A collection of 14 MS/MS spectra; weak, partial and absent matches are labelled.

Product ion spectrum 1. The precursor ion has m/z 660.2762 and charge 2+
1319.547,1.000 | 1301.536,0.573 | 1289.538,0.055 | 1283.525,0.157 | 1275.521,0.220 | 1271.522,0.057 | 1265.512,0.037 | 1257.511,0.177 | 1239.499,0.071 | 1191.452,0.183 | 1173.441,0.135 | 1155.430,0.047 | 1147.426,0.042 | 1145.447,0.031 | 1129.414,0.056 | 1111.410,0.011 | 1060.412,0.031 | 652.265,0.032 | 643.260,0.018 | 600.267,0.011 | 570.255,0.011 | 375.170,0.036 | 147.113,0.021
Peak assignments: 147.113 [y1], 1060.412 [y10], 1191.452 [y11], 375.170 [b3], 1173.441 [b11], 1155.430 [b11-H2O], 1145.447 [a11], 1319.547 [precursor]
Candidates:
  KMDETDASSAVK with a calcium ion in place of two protons (+37.947 Da) (unlocalised) - 40%
  another sequence or form - 60%

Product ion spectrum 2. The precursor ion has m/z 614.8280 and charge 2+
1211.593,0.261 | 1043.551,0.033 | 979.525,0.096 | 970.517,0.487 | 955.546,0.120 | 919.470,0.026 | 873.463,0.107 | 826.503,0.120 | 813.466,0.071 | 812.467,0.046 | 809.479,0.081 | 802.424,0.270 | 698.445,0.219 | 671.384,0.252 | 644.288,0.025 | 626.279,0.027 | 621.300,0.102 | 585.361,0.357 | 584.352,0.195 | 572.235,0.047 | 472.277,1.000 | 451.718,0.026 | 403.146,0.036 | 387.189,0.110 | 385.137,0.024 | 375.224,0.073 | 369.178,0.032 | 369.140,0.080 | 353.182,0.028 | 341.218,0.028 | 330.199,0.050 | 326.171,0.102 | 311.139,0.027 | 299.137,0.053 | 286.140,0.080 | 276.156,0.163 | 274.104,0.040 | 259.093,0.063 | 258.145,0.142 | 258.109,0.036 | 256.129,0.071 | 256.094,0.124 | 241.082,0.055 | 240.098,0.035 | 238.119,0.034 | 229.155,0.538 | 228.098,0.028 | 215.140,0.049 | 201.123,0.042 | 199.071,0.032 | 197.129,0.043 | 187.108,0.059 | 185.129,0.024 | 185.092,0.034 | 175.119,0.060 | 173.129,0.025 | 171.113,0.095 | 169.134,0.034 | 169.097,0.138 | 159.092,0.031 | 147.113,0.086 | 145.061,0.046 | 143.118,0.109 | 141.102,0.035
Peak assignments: 147.113 [y1], 276.156 [y2], 375.224 [y3], 472.277 [y4], 585.361 [y5], 698.445 [y6], 826.503 [y7], 955.546 [y8], 145.061 [b2], 274.104 [b3], 403.146 [b4], 644.288 [b6], 258.145 [y2-H2O], 809.479 [y7-NH3], 256.094 [b3-H2O], 385.137 [b4-H2O], 626.279 [b6-H2O], 326.171 [PVE internal]
Candidates:
  GSEEQLLPVEK - 90%

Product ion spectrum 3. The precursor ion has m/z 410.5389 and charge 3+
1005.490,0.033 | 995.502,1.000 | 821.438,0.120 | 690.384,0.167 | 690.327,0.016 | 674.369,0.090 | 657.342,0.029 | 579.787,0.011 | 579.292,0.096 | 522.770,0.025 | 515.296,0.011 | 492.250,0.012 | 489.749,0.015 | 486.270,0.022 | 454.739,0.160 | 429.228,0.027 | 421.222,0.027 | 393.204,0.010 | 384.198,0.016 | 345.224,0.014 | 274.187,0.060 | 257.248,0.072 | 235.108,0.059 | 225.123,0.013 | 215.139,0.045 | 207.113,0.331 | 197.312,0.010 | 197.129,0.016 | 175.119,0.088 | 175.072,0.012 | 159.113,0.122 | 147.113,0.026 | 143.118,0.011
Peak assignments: 175.119 [y1], 674.369 [y7], 821.438 [y8], 454.739 [y9++], 995.502 [y10], 579.787 [y11++], 235.108 [b2], 657.342 [y7-NH3], 207.113 [a2], 175.072 [SS internal]
Candidates:
  AYSSFGGGR(+28.03)GSR - 80%
  another sequence or form - 20%

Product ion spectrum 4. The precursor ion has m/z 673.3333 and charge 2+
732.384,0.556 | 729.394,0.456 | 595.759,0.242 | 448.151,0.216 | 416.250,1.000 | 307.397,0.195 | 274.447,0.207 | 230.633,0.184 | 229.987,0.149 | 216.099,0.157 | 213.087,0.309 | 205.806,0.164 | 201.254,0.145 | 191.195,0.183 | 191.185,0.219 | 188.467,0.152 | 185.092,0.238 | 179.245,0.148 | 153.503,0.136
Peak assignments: 416.250 [y4], 732.384 [y8], 213.087 [b2], 185.092 [a2]
Candidates:
  PDSNSLASSAPATK - 60%
  another sequence or form - 40%

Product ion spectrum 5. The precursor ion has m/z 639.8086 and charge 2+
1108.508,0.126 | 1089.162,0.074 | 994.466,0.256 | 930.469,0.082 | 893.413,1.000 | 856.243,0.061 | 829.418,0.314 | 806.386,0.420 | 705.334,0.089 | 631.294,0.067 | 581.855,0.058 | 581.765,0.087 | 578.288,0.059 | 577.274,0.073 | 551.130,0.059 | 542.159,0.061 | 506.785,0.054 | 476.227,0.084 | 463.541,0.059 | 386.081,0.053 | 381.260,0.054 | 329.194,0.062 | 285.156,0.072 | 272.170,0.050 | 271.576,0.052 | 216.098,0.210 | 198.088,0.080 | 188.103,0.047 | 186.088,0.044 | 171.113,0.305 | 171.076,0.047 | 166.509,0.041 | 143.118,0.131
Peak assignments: 272.170 [y2], 329.194 [y3], 476.227 [y4], 577.274 [y5], 705.334 [y6], 806.386 [y7], 893.413 [y8], 994.466 [y9], 1108.508 [y10], 171.113 [b2], 285.156 [b3], 829.418 [y8-CH4SO], 930.469 [y9-CH4SO], 581.765 [y11-NH3++], 143.118 [a2], 631.294 [precursor-NH3++], 186.088 [AN internal], 188.103 [NT-CO internal], 198.088 [NT-H2O internal], 216.098 [NT internal]
Candidates:
  VANTSTQTM(+15.99)GPR - 99%

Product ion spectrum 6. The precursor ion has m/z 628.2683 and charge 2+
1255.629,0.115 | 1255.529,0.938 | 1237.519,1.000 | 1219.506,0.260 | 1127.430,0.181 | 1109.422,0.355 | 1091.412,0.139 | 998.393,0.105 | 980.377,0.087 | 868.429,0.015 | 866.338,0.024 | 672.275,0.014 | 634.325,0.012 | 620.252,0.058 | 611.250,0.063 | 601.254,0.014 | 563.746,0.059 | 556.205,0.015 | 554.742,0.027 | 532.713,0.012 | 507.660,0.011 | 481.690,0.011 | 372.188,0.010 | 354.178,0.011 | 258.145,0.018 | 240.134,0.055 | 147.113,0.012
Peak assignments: 147.113 [y1], 634.325 [y6], 998.393 [y9], 563.746 [y10++], 258.145 [b2], 372.188 [b3], 980.377 [b9], 1109.422 [b10], 866.338 [y8-H2O], 554.742 [y10-H2O++], 240.134 [b2-H2O], 354.178 [b3-H2O], 481.690 [b9-H2O++], 1091.412 [b10-H2O], 1255.529 [precursor]
Candidates:
  EKNPDMVAGEK with a calcium ion in place of two protons (+37.947 Da) (unlocalised) - 90%

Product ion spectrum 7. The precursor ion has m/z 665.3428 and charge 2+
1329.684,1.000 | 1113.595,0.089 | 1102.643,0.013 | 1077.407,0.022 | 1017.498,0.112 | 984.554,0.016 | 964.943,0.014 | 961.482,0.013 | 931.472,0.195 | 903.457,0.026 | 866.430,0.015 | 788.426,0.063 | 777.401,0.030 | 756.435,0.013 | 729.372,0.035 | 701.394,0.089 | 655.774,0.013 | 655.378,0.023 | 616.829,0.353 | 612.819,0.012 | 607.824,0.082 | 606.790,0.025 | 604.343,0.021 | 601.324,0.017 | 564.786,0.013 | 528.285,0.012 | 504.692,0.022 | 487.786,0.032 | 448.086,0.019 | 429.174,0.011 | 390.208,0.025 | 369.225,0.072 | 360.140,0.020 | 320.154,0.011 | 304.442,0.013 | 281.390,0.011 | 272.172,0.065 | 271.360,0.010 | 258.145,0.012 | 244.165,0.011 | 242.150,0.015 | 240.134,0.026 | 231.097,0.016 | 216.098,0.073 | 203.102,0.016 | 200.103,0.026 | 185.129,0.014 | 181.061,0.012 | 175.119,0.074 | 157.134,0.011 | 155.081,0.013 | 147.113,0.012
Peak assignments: 175.119 [y1], 390.208 [y3], 604.343 [y5], 701.394 [y6], 788.426 [y7], 903.457 [y8], 1017.498 [y9], 185.129 [b2], 157.134 [a2], 1329.684 [precursor]
Candidates:
  IAQNDSPTLQSR - 90%

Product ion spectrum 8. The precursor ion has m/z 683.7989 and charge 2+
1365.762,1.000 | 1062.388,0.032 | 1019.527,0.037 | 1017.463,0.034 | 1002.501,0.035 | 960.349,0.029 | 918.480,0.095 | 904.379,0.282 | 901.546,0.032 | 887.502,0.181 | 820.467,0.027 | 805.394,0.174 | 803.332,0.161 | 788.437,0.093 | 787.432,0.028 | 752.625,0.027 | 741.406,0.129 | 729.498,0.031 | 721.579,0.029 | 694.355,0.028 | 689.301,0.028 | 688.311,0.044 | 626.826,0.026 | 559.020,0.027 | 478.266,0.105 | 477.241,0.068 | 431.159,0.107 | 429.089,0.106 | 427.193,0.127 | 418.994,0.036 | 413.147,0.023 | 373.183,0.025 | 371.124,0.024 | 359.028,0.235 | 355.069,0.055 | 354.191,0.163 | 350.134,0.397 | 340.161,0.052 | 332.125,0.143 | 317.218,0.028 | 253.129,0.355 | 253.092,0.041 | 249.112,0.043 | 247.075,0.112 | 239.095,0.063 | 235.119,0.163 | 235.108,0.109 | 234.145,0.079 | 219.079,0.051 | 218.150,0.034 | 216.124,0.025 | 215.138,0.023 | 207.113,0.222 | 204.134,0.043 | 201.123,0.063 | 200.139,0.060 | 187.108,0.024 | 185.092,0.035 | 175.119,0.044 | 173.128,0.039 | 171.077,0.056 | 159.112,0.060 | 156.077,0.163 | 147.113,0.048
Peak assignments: 156.077 [y1], 253.129 [y2], 340.161 [y3], 427.193 [y4], 688.311 [y6], 803.332 [y7], 904.379 [y8], 1017.463 [y9], 235.108 [b2], 350.134 [b3], 235.119 [y2-H2O], 332.125 [b3-H2O], 207.113 [a2]
Candidates:
  FSDLTDNFSSPH - 99%

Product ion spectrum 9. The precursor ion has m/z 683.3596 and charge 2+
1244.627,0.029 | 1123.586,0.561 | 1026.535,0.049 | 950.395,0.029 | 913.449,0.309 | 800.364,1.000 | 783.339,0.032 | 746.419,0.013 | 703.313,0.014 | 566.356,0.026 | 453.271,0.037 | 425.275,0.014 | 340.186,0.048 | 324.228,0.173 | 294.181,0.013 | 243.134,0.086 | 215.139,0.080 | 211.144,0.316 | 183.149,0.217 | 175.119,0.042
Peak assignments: 175.119 [y1], 703.313 [y6], 800.364 [y7], 913.449 [y8], 1026.535 [y9], 1123.586 [y10], 243.134 [b2], 340.186 [b3], 453.271 [b4], 566.356 [b5], 783.339 [y7-NH3], 215.139 [a2], 425.275 [a4], 183.149 [PI-CO internal], 211.144 [PI internal], 324.228 [PIL internal]
Candidates:
  IEPILPNGNQDR - 75%
  another sequence or form - 25%

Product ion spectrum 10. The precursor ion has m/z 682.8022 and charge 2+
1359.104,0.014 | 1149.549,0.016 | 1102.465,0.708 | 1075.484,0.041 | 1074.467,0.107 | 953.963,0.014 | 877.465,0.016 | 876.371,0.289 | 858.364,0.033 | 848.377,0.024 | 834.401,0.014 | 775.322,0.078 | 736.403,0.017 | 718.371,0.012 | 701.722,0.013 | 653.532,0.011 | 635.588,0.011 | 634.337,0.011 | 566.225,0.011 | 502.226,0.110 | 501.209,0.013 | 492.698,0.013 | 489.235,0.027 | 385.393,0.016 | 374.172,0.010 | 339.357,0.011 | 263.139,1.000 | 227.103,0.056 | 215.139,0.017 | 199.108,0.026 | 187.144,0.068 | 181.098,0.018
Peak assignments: 263.139 [y2], 489.235 [y4], 502.226 [b4], 775.322 [b7], 876.371 [b8], 1102.465 [b10], 374.172 [y3-H2O], 858.364 [b8-H2O], 848.377 [a8], 1074.467 [a10], 181.098 [TP-H2O internal], 199.108 [TP internal], 227.103 [PE internal]
Candidates:
  RETDGSETPEPF - 80%
  another sequence or form - 20%

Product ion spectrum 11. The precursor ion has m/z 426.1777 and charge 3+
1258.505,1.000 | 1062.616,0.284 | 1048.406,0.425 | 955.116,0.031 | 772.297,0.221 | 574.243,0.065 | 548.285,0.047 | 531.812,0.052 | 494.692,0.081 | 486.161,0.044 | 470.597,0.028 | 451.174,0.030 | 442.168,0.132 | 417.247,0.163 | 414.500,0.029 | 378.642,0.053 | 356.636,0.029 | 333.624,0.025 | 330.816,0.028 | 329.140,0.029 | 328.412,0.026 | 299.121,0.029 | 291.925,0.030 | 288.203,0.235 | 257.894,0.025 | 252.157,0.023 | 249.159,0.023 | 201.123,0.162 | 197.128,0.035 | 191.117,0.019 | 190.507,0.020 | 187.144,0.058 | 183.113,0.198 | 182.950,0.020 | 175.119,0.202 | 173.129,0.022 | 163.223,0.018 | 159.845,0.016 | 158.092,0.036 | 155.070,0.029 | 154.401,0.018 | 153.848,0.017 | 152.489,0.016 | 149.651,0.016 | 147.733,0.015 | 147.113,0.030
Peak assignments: 175.119 [y1], 288.203 [y2], 417.247 [y3], 548.285 [y4], 772.297 [y6], 451.174 [y7++], 1048.406 [y8], 574.243 [y9++], 158.092 [y1-NH3], 442.168 [y7-H2O++], 201.123 [a2]
Candidates:
  EVFEDAMEIR with a calcium ion in place of two protons (+37.947 Da); the site is not settled - 90%

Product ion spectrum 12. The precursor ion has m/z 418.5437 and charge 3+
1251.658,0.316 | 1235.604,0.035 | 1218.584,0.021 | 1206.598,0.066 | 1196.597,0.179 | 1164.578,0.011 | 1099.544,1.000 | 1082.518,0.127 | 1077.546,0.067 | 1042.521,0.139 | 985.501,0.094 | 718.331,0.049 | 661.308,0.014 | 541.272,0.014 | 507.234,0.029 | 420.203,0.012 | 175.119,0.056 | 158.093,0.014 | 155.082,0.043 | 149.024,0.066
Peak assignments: 175.119 [y1], 420.203 [y4], 507.234 [y5], 661.308 [y7], 718.331 [y8], 985.501 [y10], 1042.521 [y11], 1099.544 [y12], 1196.597 [y13], 155.082 [b2], 158.093 [y1-NH3], 1082.518 [y12-NH3], 541.272 [y12-H2O++]
Candidates:
  GPGGPR(+14.02)GGPSGGMR - 85%
  another sequence or form - 15%

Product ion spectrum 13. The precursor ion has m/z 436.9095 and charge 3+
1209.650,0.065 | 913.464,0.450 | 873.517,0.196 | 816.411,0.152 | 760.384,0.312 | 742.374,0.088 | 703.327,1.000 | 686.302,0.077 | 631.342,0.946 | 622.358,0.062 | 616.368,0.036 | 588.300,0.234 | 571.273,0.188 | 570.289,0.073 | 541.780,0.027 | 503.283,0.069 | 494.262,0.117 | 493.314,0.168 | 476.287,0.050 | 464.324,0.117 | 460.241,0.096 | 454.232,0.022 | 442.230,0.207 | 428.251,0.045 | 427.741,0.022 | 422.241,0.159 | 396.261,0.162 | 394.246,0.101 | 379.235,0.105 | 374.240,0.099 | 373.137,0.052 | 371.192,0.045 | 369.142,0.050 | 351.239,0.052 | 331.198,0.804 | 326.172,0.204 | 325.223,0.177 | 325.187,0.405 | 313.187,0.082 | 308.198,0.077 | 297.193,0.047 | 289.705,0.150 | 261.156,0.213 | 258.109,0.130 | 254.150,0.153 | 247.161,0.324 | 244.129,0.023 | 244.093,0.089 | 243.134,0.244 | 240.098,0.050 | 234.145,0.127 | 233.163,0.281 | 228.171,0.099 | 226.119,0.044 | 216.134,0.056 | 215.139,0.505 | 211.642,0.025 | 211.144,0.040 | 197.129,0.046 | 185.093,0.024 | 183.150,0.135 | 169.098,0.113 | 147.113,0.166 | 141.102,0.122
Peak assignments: 147.113 [y1], 234.145 [y2], 331.198 [y3], 460.241 [y4], 588.300 [y5], 703.327 [y6], 816.411 [y7], 913.464 [y8], 1209.650 [y11], 228.171 [b2], 325.223 [b3], 396.261 [b4], 493.314 [b5], 247.161 [b5++], 216.134 [y2-H2O], 313.187 [y3-H2O], 442.230 [y4-H2O], 570.289 [y5-H2O], 571.273 [y5-NH3], 686.302 [y6-NH3], 211.144 [b2-NH3], 308.198 [b3-NH3], 379.235 [b4-NH3], 476.287 [b5-NH3], 141.102 [PA-CO internal], 169.098 [PA internal], 185.093 [PS internal], 240.098 [QE-H2O internal], 244.093 [DQ internal], 258.109 [QE internal], 297.193 [KPA internal], 326.172 [PID internal], 373.137 [DQE internal], 394.246 [KPAP internal], 454.232 [PIDQ internal], 494.262 [PAPID internal]
Candidates:
  VKPAPIDQEPSK - 99%

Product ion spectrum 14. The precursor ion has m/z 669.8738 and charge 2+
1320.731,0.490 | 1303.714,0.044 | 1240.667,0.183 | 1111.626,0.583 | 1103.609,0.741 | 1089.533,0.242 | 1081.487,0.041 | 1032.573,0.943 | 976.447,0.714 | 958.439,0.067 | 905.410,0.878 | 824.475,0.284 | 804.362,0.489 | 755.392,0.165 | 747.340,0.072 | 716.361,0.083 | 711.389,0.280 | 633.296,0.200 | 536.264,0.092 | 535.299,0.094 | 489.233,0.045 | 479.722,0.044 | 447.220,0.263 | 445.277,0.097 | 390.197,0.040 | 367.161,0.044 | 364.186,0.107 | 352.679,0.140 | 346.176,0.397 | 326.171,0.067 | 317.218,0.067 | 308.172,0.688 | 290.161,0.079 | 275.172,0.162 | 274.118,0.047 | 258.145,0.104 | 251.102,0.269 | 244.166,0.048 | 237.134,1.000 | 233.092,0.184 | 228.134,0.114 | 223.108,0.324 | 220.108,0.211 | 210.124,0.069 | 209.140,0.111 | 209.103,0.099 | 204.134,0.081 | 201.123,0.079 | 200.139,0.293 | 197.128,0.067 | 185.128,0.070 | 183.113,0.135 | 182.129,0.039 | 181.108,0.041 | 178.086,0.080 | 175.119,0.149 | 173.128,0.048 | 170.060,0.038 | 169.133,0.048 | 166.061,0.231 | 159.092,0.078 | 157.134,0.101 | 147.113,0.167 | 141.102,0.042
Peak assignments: nothing assigned
Candidates: not identified

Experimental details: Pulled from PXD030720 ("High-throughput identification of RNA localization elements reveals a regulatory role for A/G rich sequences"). organism=Mus musculus. Proteins were digested with trypsin. Which instrument? Q Exactive HF. Fragments with a clear isotope pattern were recalculated as singly charged ions.